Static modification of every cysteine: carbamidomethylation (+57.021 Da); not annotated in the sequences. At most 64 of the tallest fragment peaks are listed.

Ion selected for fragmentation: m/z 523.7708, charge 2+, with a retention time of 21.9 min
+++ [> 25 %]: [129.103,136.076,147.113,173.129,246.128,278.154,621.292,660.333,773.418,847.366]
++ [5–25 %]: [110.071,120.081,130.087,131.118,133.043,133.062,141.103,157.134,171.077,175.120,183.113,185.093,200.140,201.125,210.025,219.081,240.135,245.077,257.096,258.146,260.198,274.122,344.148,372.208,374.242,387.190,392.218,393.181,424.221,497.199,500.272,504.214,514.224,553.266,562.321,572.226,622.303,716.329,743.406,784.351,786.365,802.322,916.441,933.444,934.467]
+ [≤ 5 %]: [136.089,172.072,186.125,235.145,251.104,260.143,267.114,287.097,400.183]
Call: ICIGNDNIK - 0.99
Formula: C43H75N13O15S; Calculated monoisotopic mass: 1045.5226 Da; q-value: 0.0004; Stretches of unproven order: G4-D6
Fragment ions:
  129.103 y1-H2O
  147.113 y1
  773.418 y7
  660.333 y6
  246.128 a2
  274.122 b2
  933.444 y8
  130.087 y1-NH3
  133.043 Imm-C(cam)
  374.242 y3
  260.198 y2
  400.183 internal IGND
  287.097 internal GND

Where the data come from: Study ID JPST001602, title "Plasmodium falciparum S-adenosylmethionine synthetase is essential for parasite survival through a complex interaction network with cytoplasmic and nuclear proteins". Experimental condition: organism: Plasmodium falciparum; strain: NF54; extract: streptavidin pull-down of biotinylated proteins; method: nanoLC-MS/MS Orbitrap Exploris 480 DDA positive mode. Digestion of the proteins employed trypsin. These are HCD spectra.